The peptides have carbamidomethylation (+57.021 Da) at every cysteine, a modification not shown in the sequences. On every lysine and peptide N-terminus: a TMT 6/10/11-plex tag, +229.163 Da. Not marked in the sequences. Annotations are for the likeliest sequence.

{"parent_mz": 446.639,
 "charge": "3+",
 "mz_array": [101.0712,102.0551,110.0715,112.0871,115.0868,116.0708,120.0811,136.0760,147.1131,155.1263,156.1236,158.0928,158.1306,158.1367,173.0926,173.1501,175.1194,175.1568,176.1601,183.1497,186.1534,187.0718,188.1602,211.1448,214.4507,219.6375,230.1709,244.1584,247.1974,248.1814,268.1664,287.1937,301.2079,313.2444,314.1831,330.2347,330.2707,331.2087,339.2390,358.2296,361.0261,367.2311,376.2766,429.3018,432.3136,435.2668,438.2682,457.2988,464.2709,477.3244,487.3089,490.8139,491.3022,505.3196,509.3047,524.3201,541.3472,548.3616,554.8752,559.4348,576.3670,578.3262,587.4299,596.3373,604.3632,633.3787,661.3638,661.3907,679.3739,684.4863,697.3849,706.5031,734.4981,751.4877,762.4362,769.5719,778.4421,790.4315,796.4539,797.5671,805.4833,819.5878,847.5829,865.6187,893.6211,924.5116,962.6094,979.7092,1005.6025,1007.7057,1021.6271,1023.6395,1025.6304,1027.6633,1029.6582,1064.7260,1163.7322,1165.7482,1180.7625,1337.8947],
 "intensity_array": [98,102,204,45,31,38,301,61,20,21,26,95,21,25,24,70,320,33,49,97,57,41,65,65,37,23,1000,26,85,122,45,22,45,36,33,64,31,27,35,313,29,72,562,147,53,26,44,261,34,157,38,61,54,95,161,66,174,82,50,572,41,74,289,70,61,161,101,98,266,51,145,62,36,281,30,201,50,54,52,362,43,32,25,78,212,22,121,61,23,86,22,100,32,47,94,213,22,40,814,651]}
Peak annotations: 175.12 (y1) | 331.21 (y3) | 541.35 (y5) | 751.49 (y7) | 587.43 (b1) | 684.49 (b2) | 797.57 (b3) | 1007.71 (b5) | 1064.73 (b6) | 158.09 (y1-NH3) | 314.18 (y3-NH3) | 524.32 (y5-NH3) | 559.43 (a1) | 769.57 (a3) | 979.71 (a5) | 268.17 (int PLG) | 112.09 (imm. R-NH3) | 230.17 (cleaved tag)
Call: KPLPLGVR
Reliability: firm
PTMs: only the fixed ones
Theoretical neutral mass: 1336.8960 Da
Share of listed intensity explained: 33%
Bond coverage: 6 of 7
Protein's organism: Homo sapiens
Order not fixed by the main ion series: P4-L5

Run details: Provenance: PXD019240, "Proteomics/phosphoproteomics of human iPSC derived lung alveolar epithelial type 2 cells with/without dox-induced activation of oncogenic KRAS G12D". Biological source: Homo sapiens. Recorded for this sample: strain: iPSC line with NKX2-1 GFP and SFTPC tdTomato reporters; material: iPSC-derived alveolar epithelial type 2 cells; genotype: doxycycline-inducible KRAS G12D in AAVS1; extract: whole proteome; tmt mix: doxycycline vs vehicle. Peptides were produced with trypsin as the protease. MS/MS acquired on Q Exactive HF-X. The software merged each recognised isotope cluster into one peak at charge 1.